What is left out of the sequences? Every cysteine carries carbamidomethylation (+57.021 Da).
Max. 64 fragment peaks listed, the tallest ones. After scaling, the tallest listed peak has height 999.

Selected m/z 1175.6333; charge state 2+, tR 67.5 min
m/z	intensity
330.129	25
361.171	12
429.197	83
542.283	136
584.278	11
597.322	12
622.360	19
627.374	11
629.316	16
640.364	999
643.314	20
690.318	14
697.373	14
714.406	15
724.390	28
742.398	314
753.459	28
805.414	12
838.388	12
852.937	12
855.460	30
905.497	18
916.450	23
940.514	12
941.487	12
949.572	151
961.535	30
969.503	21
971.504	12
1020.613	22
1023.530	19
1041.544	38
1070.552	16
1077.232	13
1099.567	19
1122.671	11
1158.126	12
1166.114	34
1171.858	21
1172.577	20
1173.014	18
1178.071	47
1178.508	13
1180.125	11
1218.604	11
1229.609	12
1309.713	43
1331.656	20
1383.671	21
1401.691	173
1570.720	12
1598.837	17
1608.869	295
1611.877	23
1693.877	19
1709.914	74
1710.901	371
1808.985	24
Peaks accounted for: 640.364 [y6+], 753.459 [y7+], 949.572 [y9+], 1020.613 [y10+], 1309.713 [y13+], 1608.869 [y16+], 1709.914 [y17+], 855.460 [y17++], 1808.985 [y18+], 961.535 [y19++], 330.129 [b3+], 429.197 [b4+], 542.283 [b5+], 742.398 [b7+], 1041.544 [b10+], 1229.609 [b12+], 1401.691 [b14+], 1710.901 [b17+], 622.360 [y6-H2O+], 697.373 [y14-NH3++], 724.390 [b7-H2O+], 1023.530 [b10-H2O+], 1383.671 [b14-H2O+], 714.406 [a7+]
Top hit: DVDVIVTPTTGMTAPVIPPDALK
Certainty: 0.99
Lower-ranked matches: nothing close
Modified residues: none | Molecular formula: C105H176N24O34S | Bond coverage: 11 of 22 | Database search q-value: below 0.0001 | Order not shown by the fragments: D1-D3, P8-T10, G11-M12, P15-V16, P18-K23

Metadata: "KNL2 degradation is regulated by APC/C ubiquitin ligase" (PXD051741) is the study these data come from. Sample origin: Arabidopsis thaliana. Experimental condition: extract: IgG bead affinity purification, in-gel tryptic digest. The protein sample was treated with trypsin for digestion. The experiment used maXis as its mass spectrometer.